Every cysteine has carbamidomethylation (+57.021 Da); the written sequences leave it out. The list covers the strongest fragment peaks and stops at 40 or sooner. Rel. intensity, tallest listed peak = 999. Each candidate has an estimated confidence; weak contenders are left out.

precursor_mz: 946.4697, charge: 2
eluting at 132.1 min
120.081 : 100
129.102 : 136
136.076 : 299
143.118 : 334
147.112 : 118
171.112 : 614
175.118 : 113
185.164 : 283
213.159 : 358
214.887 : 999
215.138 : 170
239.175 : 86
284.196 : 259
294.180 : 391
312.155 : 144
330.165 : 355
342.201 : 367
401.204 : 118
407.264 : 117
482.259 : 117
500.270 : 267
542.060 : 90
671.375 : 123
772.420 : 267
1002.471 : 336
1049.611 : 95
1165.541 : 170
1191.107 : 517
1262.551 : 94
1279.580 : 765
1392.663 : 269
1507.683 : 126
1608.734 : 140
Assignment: AVITDINYDDTTYIFK, almost certain, 99%
Molecular formula: C87H130N18O29
Mass error: -0.1 ppm
Share of listed intensity explained: 73%
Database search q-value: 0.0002
Protein match: tRNA-2-methylthio-N(6)-dimethylallyladenosine synthase (miaB, B9L7T3)
Position in protein: 114-129
Ion assignments:
120.081 : 100 [Imm-F]
129.102 : 136 [y1-H2O]
136.076 : 299 [Imm-Y]
143.118 : 334 [a2]
147.112 : 118 [y1]
171.112 : 614 [b2]
175.118 : 113 [unknown]
185.164 : 283 [int(VI-CO)]
213.159 : 358 [int(VI)]
214.887 : 999 [unknown]
215.138 : 170 [int(IT)]
239.175 : 86 [unknown]
284.196 : 259 [b3]
294.180 : 391 [y2]
312.155 : 144 [int(ITD-H2O)]
330.165 : 355 [int(ITD)]
342.201 : 367 [unknown]
401.204 : 118 [unknown]
407.264 : 117 [y3]
482.259 : 117 [b5-H2O]
500.270 : 267 [b5]
542.060 : 90 [unknown]
671.375 : 123 [y5]
772.420 : 267 [y6]
1002.471 : 336 [y8]
1049.611 : 95 [unknown]
1165.541 : 170 [y9]
1191.107 : 517 [unknown]
1262.551 : 94 [y10-NH3]
1279.580 : 765 [y10]
1392.663 : 269 [y11]
1507.683 : 126 [y12]
1608.734 : 140 [y13]

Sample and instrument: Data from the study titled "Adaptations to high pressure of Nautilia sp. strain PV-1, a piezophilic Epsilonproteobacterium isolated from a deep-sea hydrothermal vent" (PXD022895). Biological source: Nautilia sp. PV-1. The study examines how hydrostatic pressure affects protein expression in a piezophilic, thermophilic, chemolithoautotrophic deep-sea vent bacterium. Cells were grown in a high-pressure continuous culture at high pressure (20 MPa) and low pressure, and in low-pressure batch culture, and compared by label-free spectral-counting proteomics with two biological and two technical replicates. Conditions of this sample: strain: PV-1; material: cells; genome: NZ_CP026530. For digestion, trypsin was used. What were the spectra measured on? Q Exactive HF.